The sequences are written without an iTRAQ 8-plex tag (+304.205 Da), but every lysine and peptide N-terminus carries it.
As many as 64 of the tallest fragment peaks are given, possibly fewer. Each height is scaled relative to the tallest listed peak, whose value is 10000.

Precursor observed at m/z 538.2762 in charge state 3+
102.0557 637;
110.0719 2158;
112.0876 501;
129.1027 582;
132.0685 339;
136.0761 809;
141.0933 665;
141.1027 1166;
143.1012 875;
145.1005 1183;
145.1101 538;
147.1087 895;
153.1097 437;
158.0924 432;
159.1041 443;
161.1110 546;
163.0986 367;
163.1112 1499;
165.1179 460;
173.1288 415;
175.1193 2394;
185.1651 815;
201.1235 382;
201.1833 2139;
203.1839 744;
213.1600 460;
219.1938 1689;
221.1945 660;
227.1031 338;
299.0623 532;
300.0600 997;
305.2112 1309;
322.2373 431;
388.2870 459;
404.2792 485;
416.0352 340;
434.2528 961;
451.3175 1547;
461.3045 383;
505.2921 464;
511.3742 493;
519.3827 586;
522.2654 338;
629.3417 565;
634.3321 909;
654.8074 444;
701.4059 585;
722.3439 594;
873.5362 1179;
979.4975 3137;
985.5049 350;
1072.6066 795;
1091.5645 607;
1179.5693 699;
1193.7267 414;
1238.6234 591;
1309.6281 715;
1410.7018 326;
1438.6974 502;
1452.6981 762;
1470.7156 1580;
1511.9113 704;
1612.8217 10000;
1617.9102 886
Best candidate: EAETRAEFAER
Probability correct: 99%
PTMs: only the fixed ones
Monoisotopic mass: 1611.8160 Da
Backbone bonds with an ion: 7 of 10
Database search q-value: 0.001
Precursor neutral mass: 1611.807 Da
Peak labels:
mz,ion
175.12,y1
522.27,y4
722.34,y6
979.50,y8
1179.57,y10
434.25,b1
505.29,b2
634.33,b3
1091.56,b7
1238.62,b8
1438.70,b10
158.09,y1-NH3
1410.70,a10
1612.82,parent
102.06,imm E
112.09,imm R-NH3
305.21,tag ion

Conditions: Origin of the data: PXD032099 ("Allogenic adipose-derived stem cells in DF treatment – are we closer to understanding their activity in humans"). The sample derives from Homo sapiens. Conditions of this sample: material: wound scraping; clinical group: neuropathic diabetic foot ulcer. Digestion of the proteins employed trypsin. Spectra from Q Exactive. Where isotope peaks gave a fragment's charge, it was converted to its singly charged m/z.